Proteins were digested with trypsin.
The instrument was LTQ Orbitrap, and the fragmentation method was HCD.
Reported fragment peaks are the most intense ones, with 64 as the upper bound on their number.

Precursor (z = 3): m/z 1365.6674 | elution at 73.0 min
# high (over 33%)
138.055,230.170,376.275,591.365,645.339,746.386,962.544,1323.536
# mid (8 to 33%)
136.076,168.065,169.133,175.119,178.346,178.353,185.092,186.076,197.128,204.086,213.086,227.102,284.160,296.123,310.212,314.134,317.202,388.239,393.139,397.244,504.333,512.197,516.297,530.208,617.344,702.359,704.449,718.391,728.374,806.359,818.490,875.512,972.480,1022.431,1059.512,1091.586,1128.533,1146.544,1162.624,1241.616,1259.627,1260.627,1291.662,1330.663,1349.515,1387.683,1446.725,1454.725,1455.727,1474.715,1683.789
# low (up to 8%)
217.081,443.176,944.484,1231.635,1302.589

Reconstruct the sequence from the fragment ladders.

The 3+ precursor ion, m/z 1365.6674, has neutral mass 4093.980 Da.

Reading from the C-terminal end, the y series starts at water plus a proton (19.018):
y1 376.275: +357.257 = K(+229.16)
y2 504.333: +128.058 = Q
y3 591.365: +87.032 = S
y4 704.449: +113.084 = L/I
y5 818.490: +114.041 = N
y6 875.512: +57.022 = G
y7 962.544: +87.032 = S
y8 1091.586: +129.042 = E
y9 1162.624: +71.038 = A
y10 1291.662: +129.038 = E
y11 1454.725: +163.063 = Y
y13 1683.789: +229.064 = a gap, perhaps D + N
Difference between MH+ and the last y ion: 2411.20 = residues left unassigned

We read the b series from the N-terminus, starting from a proton (1.007):
b1 317.202: +316.195 = S with the terminal +229.16
b2 388.239: +71.037 = A
b3 516.297: +128.058 = Q
b4 645.339: +129.042 = E
b5 746.386: +101.047 = T
b7 972.480: +226.094 = a gap, perhaps E + P
b8 1059.512: +87.032 = S
b9 1146.544: +87.032 = S
b10 1259.627: +113.083 = L/I
b11 1330.663: +71.036 = A
b12 1387.683: +57.020 = G
b13 1474.715: +87.032 = S

Joining the ladders at b 1474.715 and y 1683.789: 937.49 = residues left unassigned

The steps fix [+229.1629]-SAQET[226.094]SSLAGS[937.49][229.064]YEAESGNLSQK[+229.1629], where a mass stands for residues that they leave open. L stands for leucine or isoleucine, which have the same mass.

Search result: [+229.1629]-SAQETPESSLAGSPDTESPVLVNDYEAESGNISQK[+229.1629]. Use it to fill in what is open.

- PE: calculated 226.095, observed 226.094
- PDTESPVLV: calculated 937.476, observed 937.49
- ND: calculated 229.070, observed 229.064
The whole peptide comes to 4093.986 Da, against 4093.980 measured.

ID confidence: near certain, 99%
Fragment annotation: 746.386 -> b5; 230.170 -> tag ion; 591.365 -> y3; 645.339 -> b4; 376.275 -> y1; 962.544 -> y7; 197.128 -> int(PV); 516.297 -> b3; 972.480 -> b7; 875.512 -> y6; 1091.586 -> y8; 1330.663 -> b11; 1162.624 -> y9; 388.239 -> b2; 504.333 -> y2; 310.212 -> int(PVL); 213.086 -> int(PD); 1146.544 -> b9; 314.134 -> int(PES); 718.391 -> a5; 1128.533 -> b9-H2O; 169.133 -> int(PV-CO); 296.123 -> int(PES-H2O); 704.449 -> y4; 1260.627 -> b10 iso1; 1059.512 -> b8; 1259.627 -> b10; 1474.715 -> b13; 617.344 -> a4; 818.490 -> y5; 1291.662 -> y10; 1387.683 -> b12; 227.102 -> int(PE); 728.374 -> b5-H2O; 530.208 -> int(PDTES); 317.202 -> b1; 1455.727 -> y11 iso1; 1241.616 -> b10-H2O; 1683.789 -> y13; 284.160 -> int(SPV); 185.092 -> int(SP); 1454.725 -> y11; 393.139 -> int(NDY); 136.076 -> imm(Y); 1446.725 -> a13; 397.244 -> int(SPVL); 1231.635 -> a10; 944.484 -> a7; 217.081 -> int(ES); 443.176 -> int(PDTE)